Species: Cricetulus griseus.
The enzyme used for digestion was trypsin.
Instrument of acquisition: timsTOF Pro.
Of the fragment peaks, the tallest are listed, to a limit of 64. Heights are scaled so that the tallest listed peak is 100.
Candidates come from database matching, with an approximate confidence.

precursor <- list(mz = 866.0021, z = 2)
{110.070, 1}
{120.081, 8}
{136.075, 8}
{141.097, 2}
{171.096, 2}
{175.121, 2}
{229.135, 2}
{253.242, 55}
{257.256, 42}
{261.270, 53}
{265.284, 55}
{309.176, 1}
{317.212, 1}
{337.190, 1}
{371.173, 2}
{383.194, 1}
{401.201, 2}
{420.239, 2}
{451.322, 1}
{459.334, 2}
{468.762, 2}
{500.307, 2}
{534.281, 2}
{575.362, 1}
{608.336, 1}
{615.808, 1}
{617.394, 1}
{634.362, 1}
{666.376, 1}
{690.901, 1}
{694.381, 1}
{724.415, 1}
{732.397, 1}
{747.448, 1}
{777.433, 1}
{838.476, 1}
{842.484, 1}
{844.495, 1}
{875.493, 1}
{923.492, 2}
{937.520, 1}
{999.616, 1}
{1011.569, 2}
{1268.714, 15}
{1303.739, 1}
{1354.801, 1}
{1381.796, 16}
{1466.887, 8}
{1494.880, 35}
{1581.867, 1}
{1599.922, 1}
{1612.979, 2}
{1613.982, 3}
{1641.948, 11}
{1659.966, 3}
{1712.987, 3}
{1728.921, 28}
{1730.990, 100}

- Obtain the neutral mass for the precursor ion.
  That works out to 1729.990 Da: (m/z − 1.00728) × 2.

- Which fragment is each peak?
  732.397 -> y7, 420.239 -> b1, 999.616 -> b3, 1268.714 -> b6, 1381.796 -> b7, 1494.880 -> b8, 1641.948 -> b9, 1466.887 -> a8, 1730.990 -> prec, 120.081 -> immonium F

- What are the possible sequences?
  (+304.21)-DFK(+304.21)PGDLIFA - 0.99

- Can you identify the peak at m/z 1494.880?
  m/z 1494.880 is labelled b8, which refers to the first 8 residues (DFKPGDLI), charge 1+.